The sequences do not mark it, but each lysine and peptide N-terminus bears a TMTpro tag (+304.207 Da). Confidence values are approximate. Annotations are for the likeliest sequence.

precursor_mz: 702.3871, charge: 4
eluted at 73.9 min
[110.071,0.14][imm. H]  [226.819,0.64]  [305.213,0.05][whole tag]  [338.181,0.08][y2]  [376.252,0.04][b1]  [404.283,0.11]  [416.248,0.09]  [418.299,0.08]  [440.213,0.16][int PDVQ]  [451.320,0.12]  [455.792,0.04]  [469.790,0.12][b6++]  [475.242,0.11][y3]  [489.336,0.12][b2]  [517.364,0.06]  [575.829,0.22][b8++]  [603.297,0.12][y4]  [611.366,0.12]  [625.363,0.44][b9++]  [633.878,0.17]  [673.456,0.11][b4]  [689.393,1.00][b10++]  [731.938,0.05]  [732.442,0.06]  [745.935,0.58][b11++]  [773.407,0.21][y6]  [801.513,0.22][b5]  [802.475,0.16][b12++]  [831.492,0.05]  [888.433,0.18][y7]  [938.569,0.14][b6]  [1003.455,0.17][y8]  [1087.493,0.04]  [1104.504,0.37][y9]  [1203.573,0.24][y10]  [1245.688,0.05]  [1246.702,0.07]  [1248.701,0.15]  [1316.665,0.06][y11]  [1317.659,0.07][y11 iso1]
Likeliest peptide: AILAQHPDVQIIVTDDGLQHYR, probability 99%
PTMs: only the fixed ones | Monoisotopic mass: 2805.5098 Da | Error: +3.4 ppm | Explained intensity: 73% | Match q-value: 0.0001 | Precursor neutral mass: 2805.519 Da | Stretches of unproven order: L3-A4, P7-D8, G17-L18, Y21-R22

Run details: Digest: trypsin. Instrument: Orbitrap Fusion Lumos.